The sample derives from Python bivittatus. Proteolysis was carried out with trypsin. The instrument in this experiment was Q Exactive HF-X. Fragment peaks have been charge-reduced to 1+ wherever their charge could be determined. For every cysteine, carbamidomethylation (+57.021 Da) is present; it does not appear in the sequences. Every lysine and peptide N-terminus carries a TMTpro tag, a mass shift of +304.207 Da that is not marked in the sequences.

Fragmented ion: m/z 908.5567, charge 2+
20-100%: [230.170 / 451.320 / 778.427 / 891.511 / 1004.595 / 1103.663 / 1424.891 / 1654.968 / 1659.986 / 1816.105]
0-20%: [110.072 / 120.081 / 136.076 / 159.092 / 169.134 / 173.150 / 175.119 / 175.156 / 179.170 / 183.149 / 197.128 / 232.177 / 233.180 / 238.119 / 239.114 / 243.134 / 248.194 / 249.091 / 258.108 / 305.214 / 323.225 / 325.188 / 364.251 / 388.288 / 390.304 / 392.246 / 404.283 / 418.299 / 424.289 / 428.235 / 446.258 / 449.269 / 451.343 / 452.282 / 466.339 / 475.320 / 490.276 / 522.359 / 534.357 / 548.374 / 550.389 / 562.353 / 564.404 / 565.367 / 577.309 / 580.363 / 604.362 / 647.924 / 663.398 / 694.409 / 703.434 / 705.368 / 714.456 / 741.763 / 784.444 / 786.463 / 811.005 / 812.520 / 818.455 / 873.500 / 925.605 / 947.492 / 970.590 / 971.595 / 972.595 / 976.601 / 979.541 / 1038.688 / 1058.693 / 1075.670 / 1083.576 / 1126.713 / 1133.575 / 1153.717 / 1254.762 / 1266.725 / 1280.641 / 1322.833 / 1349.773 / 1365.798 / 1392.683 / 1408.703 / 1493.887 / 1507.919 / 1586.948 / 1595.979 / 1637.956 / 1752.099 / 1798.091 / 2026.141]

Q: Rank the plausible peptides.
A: SGITDLLVYVK, probability 99%

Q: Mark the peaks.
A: immonium Y at 136.076, cleaved tag at 305.214, a1 at 364.251, b1 at 392.246, b2 at 449.269, y1 at 451.320, a3 at 534.357, y2 at 550.389, b3 at 562.353, b4 at 663.398, b5 at 778.427, y4 at 812.520, b6-H2O at 873.500, b6 at 891.511, y5 at 925.605, a7 at 976.601, b7 at 1004.595, y6 at 1038.688, a8 at 1075.670, b8 at 1103.663, y7 at 1153.717, y8 at 1254.762, b9 at 1266.725, b10 at 1365.798, prec at 1816.105

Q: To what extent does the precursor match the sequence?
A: The m/z calculates to 908.5574, so the error is -0.8 ppm.

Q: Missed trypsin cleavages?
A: None.